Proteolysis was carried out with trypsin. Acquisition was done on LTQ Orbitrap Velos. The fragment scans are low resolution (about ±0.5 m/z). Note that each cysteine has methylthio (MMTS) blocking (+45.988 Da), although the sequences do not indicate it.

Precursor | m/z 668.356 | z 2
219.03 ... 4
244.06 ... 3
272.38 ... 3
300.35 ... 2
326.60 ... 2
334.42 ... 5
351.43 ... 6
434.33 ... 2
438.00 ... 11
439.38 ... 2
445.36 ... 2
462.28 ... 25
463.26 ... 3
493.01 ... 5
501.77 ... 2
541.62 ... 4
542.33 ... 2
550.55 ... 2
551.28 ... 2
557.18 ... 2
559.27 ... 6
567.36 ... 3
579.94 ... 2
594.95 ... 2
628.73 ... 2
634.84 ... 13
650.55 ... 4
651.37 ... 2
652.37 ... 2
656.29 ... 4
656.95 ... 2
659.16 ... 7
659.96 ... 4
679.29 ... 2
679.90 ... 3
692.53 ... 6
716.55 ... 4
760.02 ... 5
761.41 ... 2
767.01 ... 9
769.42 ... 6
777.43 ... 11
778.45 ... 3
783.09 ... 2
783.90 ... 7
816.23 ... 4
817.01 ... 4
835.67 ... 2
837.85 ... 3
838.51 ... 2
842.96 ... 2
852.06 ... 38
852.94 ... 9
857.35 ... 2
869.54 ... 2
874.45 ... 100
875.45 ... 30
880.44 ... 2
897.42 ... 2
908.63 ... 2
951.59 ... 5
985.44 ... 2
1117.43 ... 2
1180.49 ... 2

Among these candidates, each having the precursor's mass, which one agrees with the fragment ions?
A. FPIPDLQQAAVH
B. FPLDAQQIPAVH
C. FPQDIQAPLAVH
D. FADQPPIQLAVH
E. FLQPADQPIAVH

Candidate D.

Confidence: 99%
Fragment assignments:
mz,ion
874.45,y8
875.45,y8 M+1
462.28,b4
777.43,y7
438.00,y8++
559.27,b5
769.42,b7
656.29,b6
219.03,b2
778.45,y7 M+1
567.36,y5
463.26,b4 M+1
880.44,b8-NH3
869.54,a8
439.38,y4
1180.49,b11
897.42,b8
445.36,b4-NH3
542.33,b5-NH3